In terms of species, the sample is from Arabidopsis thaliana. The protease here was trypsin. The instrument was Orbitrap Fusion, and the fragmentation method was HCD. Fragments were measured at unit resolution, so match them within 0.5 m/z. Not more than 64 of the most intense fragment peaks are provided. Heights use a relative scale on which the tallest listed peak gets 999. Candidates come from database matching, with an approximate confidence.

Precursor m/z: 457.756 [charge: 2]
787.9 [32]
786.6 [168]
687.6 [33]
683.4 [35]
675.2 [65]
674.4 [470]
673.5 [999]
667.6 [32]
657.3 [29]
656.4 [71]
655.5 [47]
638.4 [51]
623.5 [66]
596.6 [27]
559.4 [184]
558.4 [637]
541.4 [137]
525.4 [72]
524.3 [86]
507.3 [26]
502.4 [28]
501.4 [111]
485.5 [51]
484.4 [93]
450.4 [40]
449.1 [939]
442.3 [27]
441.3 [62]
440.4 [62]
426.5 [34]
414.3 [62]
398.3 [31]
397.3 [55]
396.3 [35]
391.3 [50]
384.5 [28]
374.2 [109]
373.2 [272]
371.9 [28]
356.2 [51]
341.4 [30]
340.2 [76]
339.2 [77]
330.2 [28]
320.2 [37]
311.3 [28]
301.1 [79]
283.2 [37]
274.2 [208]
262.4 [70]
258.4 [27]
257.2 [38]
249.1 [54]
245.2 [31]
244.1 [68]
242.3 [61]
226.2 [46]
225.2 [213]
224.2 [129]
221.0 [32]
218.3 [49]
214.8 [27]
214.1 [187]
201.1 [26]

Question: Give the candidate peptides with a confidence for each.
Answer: QLDGQVVR, 99%

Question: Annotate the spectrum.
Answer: y2 = 274.2 | y3 = 373.2 | y4 = 501.4 | y5 = 558.4 | y6 = 673.5 | y7 = 786.6 | b2 = 242.3 | b4 = 414.3 | y2-NH3 = 257.2 | y4-NH3 = 484.4 | y5-NH3 = 541.4 | y6-H2O = 655.5 | y6-NH3 = 656.4 | b2-H2O = 224.2 | b2-NH3 = 225.2 | b3-H2O = 339.2 | b4-H2O = 396.3 | b4-NH3 = 397.3 | b5-H2O = 524.3 | b6-H2O = 623.5 | a2 = 214.1 | prec-H2O++ = 449.1 | y4 iso1 = 502.4 | y5 iso1 = 559.4 | y6-NH3 iso1 = 657.3 | y6 iso1 = 674.4

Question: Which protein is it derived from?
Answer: SCY1-like protein 2 A (SCYL2A, F4I313), residues 494 to 501 (other genes whose proteins hold it: 8).